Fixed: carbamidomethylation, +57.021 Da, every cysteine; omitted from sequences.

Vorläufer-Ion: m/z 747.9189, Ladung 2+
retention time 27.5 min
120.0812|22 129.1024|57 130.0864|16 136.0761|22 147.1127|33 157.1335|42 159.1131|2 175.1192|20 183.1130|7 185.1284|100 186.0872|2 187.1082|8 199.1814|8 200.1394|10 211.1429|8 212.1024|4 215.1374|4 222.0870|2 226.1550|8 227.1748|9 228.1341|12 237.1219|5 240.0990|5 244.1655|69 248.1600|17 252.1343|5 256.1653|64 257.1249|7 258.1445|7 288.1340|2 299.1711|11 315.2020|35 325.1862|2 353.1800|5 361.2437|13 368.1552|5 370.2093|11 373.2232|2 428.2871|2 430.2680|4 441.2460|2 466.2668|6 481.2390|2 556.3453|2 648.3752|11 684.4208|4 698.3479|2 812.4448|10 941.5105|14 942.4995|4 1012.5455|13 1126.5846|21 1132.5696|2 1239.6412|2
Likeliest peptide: IAALNAEQQQIAPK [0.99]
Mods: none; Formula: C65H111N19O21; Bonds covered: 10 of 13; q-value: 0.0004; Protein match: Uncharacterized protein (LMXM_10_0130, E9AN19); Protein positions: 369-382; Taxon: Leishmania mexicana
What each peak is: [(129.1024, "y1-H2O"), (130.0864, "y1-NH3"), (147.1127, "y1"), (157.1335, "a2"), (185.1284, "b2"), (186.0872, "int NA"), (200.1394, "int LN-CO"), (226.1550, "y2-H2O"), (228.1341, "int LN"), (244.1655, "y2"), (256.1653, "b3"), (257.1249, "int QQ"), (299.1711, "int ALN"), (315.2020, "y3"), (370.2093, "int QQI"), (428.2871, "y4"), (441.2460, "int QQIA"), (466.2668, "b5-NH3"), (556.3453, "y5"), (941.5105, "y8"), (1012.5455, "y9"), (1126.5846, "y10")]

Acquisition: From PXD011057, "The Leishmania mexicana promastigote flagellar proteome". Species sampled: Leishmania mexicana MHOM/GT/2001/U1103. Experimental condition: run type: fraction series; time: promastigote stage; material: deflagellated cell bodies; extract: detergent-soluble (1% octylglucoside supernatant); fraction: gel slice 3. The protease used was trypsin. The peptides were measured on Q Exactive.